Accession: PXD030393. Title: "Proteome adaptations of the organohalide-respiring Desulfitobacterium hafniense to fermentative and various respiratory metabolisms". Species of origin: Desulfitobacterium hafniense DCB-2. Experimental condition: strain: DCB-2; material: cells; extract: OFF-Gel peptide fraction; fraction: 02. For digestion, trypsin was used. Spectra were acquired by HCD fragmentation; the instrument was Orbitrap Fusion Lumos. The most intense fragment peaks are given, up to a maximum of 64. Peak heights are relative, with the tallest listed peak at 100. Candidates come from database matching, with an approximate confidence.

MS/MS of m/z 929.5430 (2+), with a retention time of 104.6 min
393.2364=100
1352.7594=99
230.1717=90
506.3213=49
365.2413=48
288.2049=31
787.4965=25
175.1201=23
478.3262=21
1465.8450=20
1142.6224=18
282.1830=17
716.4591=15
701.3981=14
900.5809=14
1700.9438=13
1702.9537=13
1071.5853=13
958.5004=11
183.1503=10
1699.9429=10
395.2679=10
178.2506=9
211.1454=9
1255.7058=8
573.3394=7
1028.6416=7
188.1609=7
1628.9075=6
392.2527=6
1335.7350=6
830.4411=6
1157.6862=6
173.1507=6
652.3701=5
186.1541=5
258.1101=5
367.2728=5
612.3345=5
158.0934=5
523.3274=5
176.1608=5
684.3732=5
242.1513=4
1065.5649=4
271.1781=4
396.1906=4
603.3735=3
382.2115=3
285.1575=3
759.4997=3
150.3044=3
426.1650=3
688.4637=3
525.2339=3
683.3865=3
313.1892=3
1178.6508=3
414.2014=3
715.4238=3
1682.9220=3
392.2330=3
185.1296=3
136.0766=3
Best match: (tmt)-YLPLALQEQGVEIR - 99%
Chemical formula: C82[13C]4H141N20[15N]O24; Monoisotopic mass: 1857.0563 Da; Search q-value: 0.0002; Source protein: Glycogen synthase (glgA, B8G1G3); Location: 25-38; Observed mass: 1857.071 Da; Order taken from the database: G10-E12
Peak assignments: y1 +R = 175.1201; y2 +I = 288.2049; y5 +GVE = 573.3394; y6 +Q = 701.3981; y7 +E = 830.4411; y8 +Q = 958.5004; y9 +L = 1071.5853; y10 +A = 1142.6224; y11 +L = 1255.7058; y12 +P = 1352.7594; y13 +L = 1465.8450; b1 +(tmt)-Y = 393.2364; b2 +L = 506.3213; b3 +P = 603.3735; b4 +L = 716.4591; b5 +A = 787.4965; b6 +L = 900.5809; b7 +Q = 1028.6416; b8 +E = 1157.6862; y1-17 = 158.0934; y2-17 = 271.1781; y6-18 = 683.3865; y6-17 = 684.3732; y12-17 = 1335.7350; a1 = 365.2413; a2 = 478.3262; a4 = 688.4637; a5 = 759.4997; int. LP-28 = 183.1503; int. LA = 185.1296; int. LP = 211.1454; int. LQ = 242.1513; int. QE = 258.1101; int. PLA = 282.1830; int. QGV = 285.1575; int. ALQ = 313.1892; int. LPLA = 395.2679; int. EQGV = 414.2014; int. PLALQ = 523.3274; int. PLALQE = 652.3701; Imm-Y = 136.0766; tag ion = 230.1717